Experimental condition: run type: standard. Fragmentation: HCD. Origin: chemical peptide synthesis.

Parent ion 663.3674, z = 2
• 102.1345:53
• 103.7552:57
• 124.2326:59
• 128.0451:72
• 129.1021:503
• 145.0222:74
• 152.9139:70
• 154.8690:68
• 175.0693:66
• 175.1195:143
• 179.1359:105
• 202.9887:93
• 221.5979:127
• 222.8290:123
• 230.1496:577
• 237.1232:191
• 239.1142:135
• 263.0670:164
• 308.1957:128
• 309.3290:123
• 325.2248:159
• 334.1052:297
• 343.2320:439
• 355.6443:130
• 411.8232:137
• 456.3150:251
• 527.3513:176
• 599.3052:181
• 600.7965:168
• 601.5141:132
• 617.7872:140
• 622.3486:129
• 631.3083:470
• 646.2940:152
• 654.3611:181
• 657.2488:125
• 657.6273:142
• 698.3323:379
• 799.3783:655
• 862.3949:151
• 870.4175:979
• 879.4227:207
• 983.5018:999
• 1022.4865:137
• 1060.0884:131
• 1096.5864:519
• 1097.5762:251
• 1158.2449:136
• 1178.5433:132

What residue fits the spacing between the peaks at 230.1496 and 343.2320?
The observed gap, 113.0824, agrees with the residue mass of leucine or isoleucine (L/I), 113.0841.

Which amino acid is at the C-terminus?
Residue: arginine (R).

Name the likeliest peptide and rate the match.
TKILATGGASHNR
Match confidence: 99%
Other contenders: none

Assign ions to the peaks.
m/z 175.1195: y1
m/z 230.1496: b2
m/z 325.2248: b3-H2O
m/z 343.2320: b3
m/z 456.3150: b4
m/z 527.3513: b5
m/z 654.3611: prec-H2O++
m/z 698.3323: y7
m/z 799.3783: y8
m/z 870.4175: y9
m/z 983.5018: y10
m/z 1096.5864: y11

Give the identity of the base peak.
The signal at m/z 983.5018 is annotated y10: the last 10 residues (LATGGASHNR), charge 1+.